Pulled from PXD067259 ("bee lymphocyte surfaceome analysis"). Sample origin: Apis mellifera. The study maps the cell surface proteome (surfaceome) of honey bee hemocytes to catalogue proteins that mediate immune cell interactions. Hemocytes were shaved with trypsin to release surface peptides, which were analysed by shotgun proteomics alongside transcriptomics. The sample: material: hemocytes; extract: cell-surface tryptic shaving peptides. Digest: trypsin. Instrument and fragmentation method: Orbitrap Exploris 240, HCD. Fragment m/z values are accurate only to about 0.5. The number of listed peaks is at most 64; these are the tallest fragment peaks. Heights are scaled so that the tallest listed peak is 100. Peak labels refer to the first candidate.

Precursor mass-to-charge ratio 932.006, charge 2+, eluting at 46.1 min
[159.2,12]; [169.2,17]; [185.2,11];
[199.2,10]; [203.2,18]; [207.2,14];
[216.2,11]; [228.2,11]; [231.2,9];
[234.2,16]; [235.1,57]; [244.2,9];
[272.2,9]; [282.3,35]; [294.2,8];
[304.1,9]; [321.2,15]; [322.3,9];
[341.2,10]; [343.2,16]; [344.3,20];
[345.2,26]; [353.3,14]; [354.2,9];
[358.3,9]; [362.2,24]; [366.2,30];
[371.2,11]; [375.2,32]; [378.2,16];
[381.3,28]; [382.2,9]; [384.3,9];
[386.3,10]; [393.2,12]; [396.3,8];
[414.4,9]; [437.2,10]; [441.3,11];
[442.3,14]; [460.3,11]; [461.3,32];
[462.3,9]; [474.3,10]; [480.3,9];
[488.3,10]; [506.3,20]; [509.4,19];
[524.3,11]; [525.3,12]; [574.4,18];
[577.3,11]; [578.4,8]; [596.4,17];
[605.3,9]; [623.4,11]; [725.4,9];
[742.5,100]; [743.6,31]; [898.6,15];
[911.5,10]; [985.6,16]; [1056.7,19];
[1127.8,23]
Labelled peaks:
y_2 +SK 234.2
y_3 +Q 362.2
y_4 +V 461.3
y_5 +L 574.4
y_7 +PA 742.5
y_9 +GV 898.6
y_10 +S 985.6
y_11 +A 1056.7
y_12 +A 1127.8
b_2 +YA 235.1
b_3 +M 366.2
b_6 +VSA 623.4
y_2-H2O 216.2
y_3-H2O 344.3
y_3-NH3 345.2
y_7-NH3 725.4
b_6-H2O 605.3
a_2 207.2
a_4 437.2
a_5 524.3
y_4 M+1 462.3
y_7 M+1 743.6
Match: YAMVSAIAASGVPALVQSK [0.99]
Mods: none
Theoretical neutral mass: 1861.9972 Da
Matched intensity: 48%
Bond coverage: 12 of 18
Residues the ladder does not order: Y1-A2, V4-A6, G11-V12, P13-A14, S18-K19